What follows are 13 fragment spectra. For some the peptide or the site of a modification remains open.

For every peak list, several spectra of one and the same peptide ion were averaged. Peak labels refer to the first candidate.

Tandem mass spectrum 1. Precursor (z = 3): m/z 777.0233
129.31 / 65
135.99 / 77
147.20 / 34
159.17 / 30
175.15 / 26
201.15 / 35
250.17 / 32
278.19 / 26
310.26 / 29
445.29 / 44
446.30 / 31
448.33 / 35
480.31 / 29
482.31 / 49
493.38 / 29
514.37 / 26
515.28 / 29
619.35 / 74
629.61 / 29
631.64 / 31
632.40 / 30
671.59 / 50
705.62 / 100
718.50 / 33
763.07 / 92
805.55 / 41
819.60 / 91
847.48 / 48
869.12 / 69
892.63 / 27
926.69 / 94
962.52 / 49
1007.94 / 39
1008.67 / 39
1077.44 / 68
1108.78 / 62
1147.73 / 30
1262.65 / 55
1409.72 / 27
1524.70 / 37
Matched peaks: 135.99 [immonium Y]; 175.15 [y(1)]; 201.15 [b(2)]; 310.26 [y(4)²⁺]; 482.31 [y(3)]; 619.35 [y(4)]; 631.64 [y(10)²⁺]; 705.62 [y(11)²⁺]; 718.50 [y(5)]; 763.07 [y(12)²⁺]; 805.55 [b(7)]; 819.60 [y(13)²⁺]; 847.48 [y(6)]; 869.12 [y(14)²⁺]; 926.69 [y(15)²⁺]; 962.52 [y(7)]; 1007.94 [y(16)²⁺]; 1077.44 [y(8)]; 1108.78 [y(18)²⁺]; 1262.65 [y(10)]; 1409.72 [y(11)]; 1524.70 [y(12)]
Candidate: LSNYDVIDFGKDDEVHC(cam)FR
ID confidence: 0.99
Formula: C102H149N27O34S
Explained intensity: 67%
Cleavages seen: 16 of 18

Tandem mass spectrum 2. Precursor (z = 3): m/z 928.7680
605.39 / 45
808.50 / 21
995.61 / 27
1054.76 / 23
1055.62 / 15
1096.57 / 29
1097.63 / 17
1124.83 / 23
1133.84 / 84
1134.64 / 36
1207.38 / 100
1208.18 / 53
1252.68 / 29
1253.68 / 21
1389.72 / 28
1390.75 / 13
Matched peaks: 605.39 [y(6)]; 808.50 [y(8)-NH3]; 995.61 [y(10)]; 1054.76 [y(21)²⁺]; 1096.57 [y(11) or b(11)]; 1124.83 [y(23)-H2O²⁺]; 1133.84 [y(23)²⁺]; 1207.38 [y(24)²⁺]; 1252.68 [y(13)]; 1253.68 [y(13) M+1]; 1389.72 [y(14)]; 1390.75 [y(14) M+1]
Candidate: NSGIFTGTC(cam)GTALDHGVTAVGYGTENGK
ID confidence: 0.90
Formula: C117H182N34O43S
Explained intensity: 79%
Cleavages seen: 7 of 27

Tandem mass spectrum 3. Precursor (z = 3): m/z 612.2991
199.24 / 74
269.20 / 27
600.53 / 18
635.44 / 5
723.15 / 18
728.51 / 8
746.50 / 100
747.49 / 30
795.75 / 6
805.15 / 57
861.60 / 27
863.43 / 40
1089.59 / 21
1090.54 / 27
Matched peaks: 199.24 [a(2)]; 723.15 [b(12)²⁺]; 746.50 [y(6)]; 747.49 [y(6) M+1]; 795.75 [y(13)-H2O²⁺]; 805.15 [y(13)²⁺]; 861.60 [y(14)²⁺ or y(7)]; 1089.59 [b(9)]; 1090.54 [y(9)]
Candidate: LIHMLHNDDPEEMLK
ID confidence: 0.90
Formula: C79H127N21O25S2
Explained intensity: 79%
Cleavages seen: 4 of 14

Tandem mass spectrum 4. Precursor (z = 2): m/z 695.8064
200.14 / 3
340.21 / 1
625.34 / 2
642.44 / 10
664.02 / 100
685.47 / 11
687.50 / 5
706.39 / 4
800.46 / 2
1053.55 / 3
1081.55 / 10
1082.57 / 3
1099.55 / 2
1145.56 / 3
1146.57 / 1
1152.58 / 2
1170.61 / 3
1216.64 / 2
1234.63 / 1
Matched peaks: 200.14 [a(2)]; 685.47 [y(5)]; 706.39 [b(6)]; 800.46 [y(6)]; 1234.63 [y(10)]
Candidate: RASM(ox)EDFYEAR
ID confidence: 0.90
Formula: C58H87N17O21S
Explained intensity: 12%
Cleavages seen: 3 of 10

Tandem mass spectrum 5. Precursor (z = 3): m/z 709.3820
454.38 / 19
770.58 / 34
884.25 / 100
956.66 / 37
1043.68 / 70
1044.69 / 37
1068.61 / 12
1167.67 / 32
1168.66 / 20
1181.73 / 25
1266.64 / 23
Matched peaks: 770.58 [y(8)]; 884.25 [y(17)²⁺]; 956.66 [y(9)]; 1043.68 [y(10)]; 1044.69 [y(10) M+1]
Candidate: M(ox)IVTSADVLHSWAVPSLGVK
ID confidence: 0.60

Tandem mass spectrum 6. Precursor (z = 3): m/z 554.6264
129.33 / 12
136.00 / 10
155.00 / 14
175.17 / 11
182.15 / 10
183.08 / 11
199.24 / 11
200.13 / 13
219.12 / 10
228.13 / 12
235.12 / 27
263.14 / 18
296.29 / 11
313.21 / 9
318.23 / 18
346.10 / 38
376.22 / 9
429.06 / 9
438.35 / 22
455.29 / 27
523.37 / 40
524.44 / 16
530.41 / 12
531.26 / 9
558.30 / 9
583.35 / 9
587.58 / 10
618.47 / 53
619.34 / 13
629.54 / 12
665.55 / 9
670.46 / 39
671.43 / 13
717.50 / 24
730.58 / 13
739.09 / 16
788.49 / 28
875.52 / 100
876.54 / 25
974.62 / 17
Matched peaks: 136.00 [immonium Y]; 182.15 [b(2)-H2O]; 183.08 [b(2)-NH3]; 200.13 [b(2)]; 296.29 [b(3)-NH3]; 313.21 [b(3)]; 318.23 [y(3)]; 455.29 [y(4)]; 618.47 [y(5)]; 619.34 [y(5) M+1]; 670.46 [b(6)-H2O]; 717.50 [y(6)]; 788.49 [y(7)]; 875.52 [y(8)]; 876.54 [y(8) M+1]; 974.62 [y(9)]
Candidate: QALLDFVSAVYHGNK
ID confidence: 0.99
Formula: C76H116N20O22
Explained intensity: 53%
Cleavages seen: 9 of 14

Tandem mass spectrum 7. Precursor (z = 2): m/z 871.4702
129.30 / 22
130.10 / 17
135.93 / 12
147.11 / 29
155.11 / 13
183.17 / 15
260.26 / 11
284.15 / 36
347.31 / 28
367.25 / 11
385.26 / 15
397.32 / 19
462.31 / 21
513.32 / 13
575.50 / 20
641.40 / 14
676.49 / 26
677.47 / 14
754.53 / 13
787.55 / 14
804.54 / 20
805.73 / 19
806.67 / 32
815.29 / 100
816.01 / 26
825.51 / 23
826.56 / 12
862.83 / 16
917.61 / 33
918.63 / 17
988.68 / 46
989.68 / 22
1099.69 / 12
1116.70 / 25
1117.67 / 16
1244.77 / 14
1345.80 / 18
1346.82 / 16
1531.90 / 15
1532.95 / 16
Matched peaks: 147.11 [y(1)]; 183.17 [a(2)]; 260.26 [y(2)]; 347.31 [y(3)]; 397.32 [b(4)]; 462.31 [y(4)]; 575.50 [y(5)]; 676.49 [y(6)]; 677.47 [y(6) M+1]; 754.53 [b(7)]; 787.55 [y(7)-NH3]; 804.54 [y(7)]; 815.29 [y(15)²⁺]; 825.51 [b(8)]; 826.56 [b(8) M+1]; 862.83 [prec-H2O²⁺]; 917.61 [y(8)]; 918.63 [y(8) M+1]; 988.68 [y(9)]; 989.68 [y(9) M+1]; 1099.69 [y(10)-NH3]; 1116.70 [y(10)]; 1117.67 [y(10) M+1]; 1244.77 [y(11)]; 1345.80 [y(12)]; 1346.82 [y(12) M+1]; 1531.90 [y(14)]; 1532.95 [y(14) M+1]
Candidate: LPGETQQALQTLDSIK
ID confidence: 0.99
Formula: C75H128N20O27
Explained intensity: 73%
Cleavages seen: 14 of 15

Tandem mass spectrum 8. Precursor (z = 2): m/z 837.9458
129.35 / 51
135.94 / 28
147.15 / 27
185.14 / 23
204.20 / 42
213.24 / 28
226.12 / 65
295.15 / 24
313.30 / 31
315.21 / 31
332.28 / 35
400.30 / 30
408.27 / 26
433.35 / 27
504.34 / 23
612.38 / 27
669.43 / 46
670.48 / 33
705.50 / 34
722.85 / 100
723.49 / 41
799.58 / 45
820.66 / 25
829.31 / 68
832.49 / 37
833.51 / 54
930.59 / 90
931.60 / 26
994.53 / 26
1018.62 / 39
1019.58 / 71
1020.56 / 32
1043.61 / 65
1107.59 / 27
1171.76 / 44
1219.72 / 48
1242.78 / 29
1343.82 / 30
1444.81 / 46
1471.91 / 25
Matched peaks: 129.35 [a(1) or y(1)-H2O]; 147.15 [y(1)]; 204.20 [y(2)]; 332.28 [y(3)]; 400.30 [b(7)²⁺]; 433.35 [y(4)]; 504.34 [y(5)]; 669.43 [b(6)-NH3]; 799.58 [b(7)]; 829.31 [prec-H2O²⁺]; 930.59 [b(8)]; 931.60 [b(8) M+1]; 1043.61 [b(9)]; 1171.76 [b(10)]; 1242.78 [b(11)]; 1343.82 [b(12)]; 1471.91 [b(13)]
Candidate: RAEELSLMLQATQGK
ID confidence: 0.99
Formula: C70H123N21O24S
Explained intensity: 44%
Cleavages seen: 8 of 14

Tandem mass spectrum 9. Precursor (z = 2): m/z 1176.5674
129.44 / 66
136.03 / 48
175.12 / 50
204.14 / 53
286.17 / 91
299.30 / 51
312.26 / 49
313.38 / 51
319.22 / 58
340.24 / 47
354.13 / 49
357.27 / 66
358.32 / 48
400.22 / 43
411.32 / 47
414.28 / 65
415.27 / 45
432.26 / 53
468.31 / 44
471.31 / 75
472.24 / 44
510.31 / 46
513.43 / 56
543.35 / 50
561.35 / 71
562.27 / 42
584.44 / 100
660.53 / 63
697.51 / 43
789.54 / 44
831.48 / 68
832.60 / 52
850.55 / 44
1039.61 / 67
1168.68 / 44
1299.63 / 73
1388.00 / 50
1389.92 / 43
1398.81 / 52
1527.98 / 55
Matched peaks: 136.03 [immonium Y]; 204.14 [y(2)]; 286.17 [b(3)]; 319.22 [y(3)]; 414.28 [y(4)-H2O or a(5)]; 432.26 [y(4)]; 513.43 [b(6)]; 561.35 [y(5)]; 584.44 [b(7)]; 660.53 [y(6)]; 697.51 [b(8)]; 789.54 [y(7)]; 1039.61 [y(9)]; 1168.68 [y(10)]; 1299.63 [y(11)]; 1398.81 [y(12)]; 1527.98 [y(13)]
Candidate: LGDVGAAIQEVMESYEVEIN(deam)GK
ID confidence: 0.99
Formula: C101H162N24O38S
Explained intensity: 47%
Cleavages seen: 15 of 21

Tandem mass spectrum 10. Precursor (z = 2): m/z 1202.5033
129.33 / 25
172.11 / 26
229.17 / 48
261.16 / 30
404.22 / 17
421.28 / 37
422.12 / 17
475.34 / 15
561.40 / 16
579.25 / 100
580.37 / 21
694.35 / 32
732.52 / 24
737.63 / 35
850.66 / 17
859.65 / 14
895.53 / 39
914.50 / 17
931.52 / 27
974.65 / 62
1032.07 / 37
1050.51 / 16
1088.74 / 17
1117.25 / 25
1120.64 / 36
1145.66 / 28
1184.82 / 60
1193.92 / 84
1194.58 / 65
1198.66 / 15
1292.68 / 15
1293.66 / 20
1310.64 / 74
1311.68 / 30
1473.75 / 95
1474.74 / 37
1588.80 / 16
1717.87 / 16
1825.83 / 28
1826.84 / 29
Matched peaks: 172.11 [b(2)]; 229.17 [b(3)]; 261.16 [y(2)]; 404.22 [y(3)-NH3]; 421.28 [y(3)]; 561.40 [y(5)-H2O]; 579.25 [y(5)]; 580.37 [y(5) M+1]; 694.35 [y(6)]; 737.63 [y(12)²⁺]; 850.66 [y(14)-H2O²⁺]; 859.65 [y(14)²⁺]; 914.50 [b(9)-NH3]; 931.52 [b(9)]; 974.65 [y(16)²⁺]; 1032.07 [y(17)²⁺]; 1050.51 [y(9)]; 1088.74 [y(18)²⁺]; 1117.25 [y(19)²⁺]; 1145.66 [y(20)²⁺]; 1193.92 [prec-H2O²⁺]; 1292.68 [y(11)-H2O]; 1293.66 [y(11)-NH3]; 1310.64 [y(11)]; 1311.68 [y(11) M+1]; 1473.75 [y(12)]; 1474.74 [y(12) M+1]; 1588.80 [y(13)]; 1717.87 [y(14)]; 1825.83 [b(16)]; 1826.84 [b(16) M+1]
Candidate: NGGIDTEEDYPYREADGTC(cam)NK
ID confidence: 0.99
Formula: C98H146N28O41S
Explained intensity: 78%
Cleavages seen: 14 of 20

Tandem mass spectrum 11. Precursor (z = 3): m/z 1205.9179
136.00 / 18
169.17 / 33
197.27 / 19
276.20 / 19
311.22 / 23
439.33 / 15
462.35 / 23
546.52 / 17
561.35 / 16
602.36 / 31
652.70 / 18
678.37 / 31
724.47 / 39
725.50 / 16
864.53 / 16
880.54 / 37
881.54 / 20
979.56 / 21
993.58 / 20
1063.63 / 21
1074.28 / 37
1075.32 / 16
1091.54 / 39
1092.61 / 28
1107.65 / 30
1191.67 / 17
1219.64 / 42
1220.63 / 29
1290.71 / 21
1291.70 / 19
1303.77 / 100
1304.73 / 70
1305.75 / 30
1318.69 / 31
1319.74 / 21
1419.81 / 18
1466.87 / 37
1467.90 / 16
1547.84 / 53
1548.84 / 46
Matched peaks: 136.00 [immonium Y]; 276.20 [y(2)]; 462.35 [y(4)]; 546.52 [b(8)²⁺]; 561.35 [y(5)]; 652.70 [y(12)²⁺]; 678.37 [b(5)]; 724.47 [y(6)]; 725.50 [y(6) M+1]; 864.53 [b(6)]; 880.54 [y(8)]; 881.54 [y(8) M+1]; 993.58 [y(9)]; 1063.63 [a(8)]; 1091.54 [b(8)]; 1092.61 [b(8) M+1]; 1107.65 [y(10)]; 1191.67 [a(9)]; 1219.64 [b(9)]; 1220.63 [b(9) M+1]; 1290.71 [a(10)]; 1303.77 [y(12)]; 1304.73 [y(12) M+1]; 1318.69 [b(10)]; 1419.81 [b(11)]; 1466.87 [y(13)]; 1467.90 [y(13) M+1]
Candidate: NYREDWNLQVTQ(deam)PVAGNYYPVNLGVYVADEK
ID confidence: 0.45
Alternatives: NYREDWNLQVTQPVAGN(deam)YYPVNLGVYVADEK (0.35); NYREDWNLQVTQPVAGNYYPVN(deam)LGVYVADEK (0.10); NYREDWN(deam)LQVTQPVAGNYYPVNLGVYVADEK (0.05)

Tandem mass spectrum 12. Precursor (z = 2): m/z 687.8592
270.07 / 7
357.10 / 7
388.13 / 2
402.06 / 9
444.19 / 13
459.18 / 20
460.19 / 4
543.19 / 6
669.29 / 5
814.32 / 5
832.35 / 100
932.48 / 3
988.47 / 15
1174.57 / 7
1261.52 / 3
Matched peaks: 444.19 [b(5)]; 459.18 [y(4)-NH3]; 460.19 [y(4)-NH3 M+1]; 543.19 [b(6)]; 814.32 [y(8)-H2O]; 832.35 [y(8)]; 988.47 [y(10)]; 1174.57 [y(12)]; 1261.52 [y(13)]
Candidate: LSDAGVPATSSIEK
ID confidence: 0.90
Formula: C58H99N15O23
Explained intensity: 84%
Cleavages seen: 5 of 13

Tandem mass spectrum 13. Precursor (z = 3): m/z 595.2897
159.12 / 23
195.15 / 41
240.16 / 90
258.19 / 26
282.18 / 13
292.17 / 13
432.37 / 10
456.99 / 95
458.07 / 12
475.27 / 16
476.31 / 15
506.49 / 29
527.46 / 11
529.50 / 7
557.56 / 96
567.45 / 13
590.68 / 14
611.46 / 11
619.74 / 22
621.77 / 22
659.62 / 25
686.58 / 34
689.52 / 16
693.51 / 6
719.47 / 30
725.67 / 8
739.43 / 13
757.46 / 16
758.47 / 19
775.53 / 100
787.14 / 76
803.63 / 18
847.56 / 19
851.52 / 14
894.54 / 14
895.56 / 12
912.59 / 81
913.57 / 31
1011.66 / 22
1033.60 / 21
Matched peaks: 159.12 [immonium W]; 195.15 [b(2)-NH3]; 282.18 [b(3)-NH3]; 432.37 [y(4)]; 456.99 [y(9)²⁺]; 506.49 [y(10)²⁺]; 529.50 [y(5)-NH3]; 557.56 [y(15)³⁺]; 619.74 [b(11)²⁺]; 758.47 [y(8)-NH3]; 775.53 [y(8)]; 787.14 [y(14)²⁺]; 912.59 [y(9)]; 913.57 [y(9) M+1]; 1011.66 [y(10)]
Candidate: NPSC(cam)QWVHSAANLATK
ID confidence: 0.90
Formula: C76H118N24O24S
Explained intensity: 58%
Cleavages seen: 7 of 15

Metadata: Material from Zea mays was analysed. Precursor fragmentation: HCD. The fragment scans are low resolution (about ±0.5 m/z).